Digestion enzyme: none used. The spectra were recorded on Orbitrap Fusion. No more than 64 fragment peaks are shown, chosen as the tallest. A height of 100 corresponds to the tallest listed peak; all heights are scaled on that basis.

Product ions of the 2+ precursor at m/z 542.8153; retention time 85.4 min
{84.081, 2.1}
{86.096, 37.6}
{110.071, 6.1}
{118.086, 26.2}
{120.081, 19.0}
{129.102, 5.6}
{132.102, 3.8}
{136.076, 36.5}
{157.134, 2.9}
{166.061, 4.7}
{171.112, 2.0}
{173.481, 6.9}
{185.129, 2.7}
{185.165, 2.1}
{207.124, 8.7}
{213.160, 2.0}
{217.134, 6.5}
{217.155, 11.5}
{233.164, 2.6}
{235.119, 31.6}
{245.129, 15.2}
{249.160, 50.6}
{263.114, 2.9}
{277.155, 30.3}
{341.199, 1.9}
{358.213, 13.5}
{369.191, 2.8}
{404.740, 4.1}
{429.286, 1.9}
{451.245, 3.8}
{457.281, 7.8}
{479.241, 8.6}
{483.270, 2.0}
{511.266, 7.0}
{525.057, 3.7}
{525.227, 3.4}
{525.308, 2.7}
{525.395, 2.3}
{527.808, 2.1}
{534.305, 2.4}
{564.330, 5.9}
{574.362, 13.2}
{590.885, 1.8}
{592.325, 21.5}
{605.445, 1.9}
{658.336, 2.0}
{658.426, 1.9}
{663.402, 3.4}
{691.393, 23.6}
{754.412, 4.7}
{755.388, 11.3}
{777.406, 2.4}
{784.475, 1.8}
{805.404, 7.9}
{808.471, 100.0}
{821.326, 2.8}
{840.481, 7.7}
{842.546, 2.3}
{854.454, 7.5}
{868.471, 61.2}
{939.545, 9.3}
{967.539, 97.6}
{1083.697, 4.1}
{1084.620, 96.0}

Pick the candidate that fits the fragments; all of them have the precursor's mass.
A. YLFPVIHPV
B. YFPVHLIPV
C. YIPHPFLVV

Best fit: C
Matched b and y ions stand at 5 for A, 2 for B and 10 for C.

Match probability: 99%
Annotated peaks: 86.096 = imm L/I | 110.071 = imm H | 118.086 = y1 | 120.081 = imm F | 136.076 = imm Y | 185.165 = internal-LV-CO | 207.124 = internal-PH-CO | 213.160 = internal-LV | 217.134 = internal-PF-CO | 217.155 = y2 | 235.119 = internal-PH | 245.129 = internal-PF | 249.160 = a2 | 277.155 = b2 | 358.213 = internal-PFL | 369.191 = b6-H2O^2+ | 404.740 = y7^2+ | 457.281 = internal-PFLV | 479.241 = internal-PHPF | 483.270 = a4 | 511.266 = b4 | 534.305 = parent-NH3^2+ | 574.362 = y5 | 592.325 = internal-PHPFL | 691.393 = internal-PHPFLV | 755.388 = b6 | 808.471 = y7 | 840.481 = a7 | 868.471 = b7 | 939.545 = a8 | 967.539 = b8 | 1084.620 = parent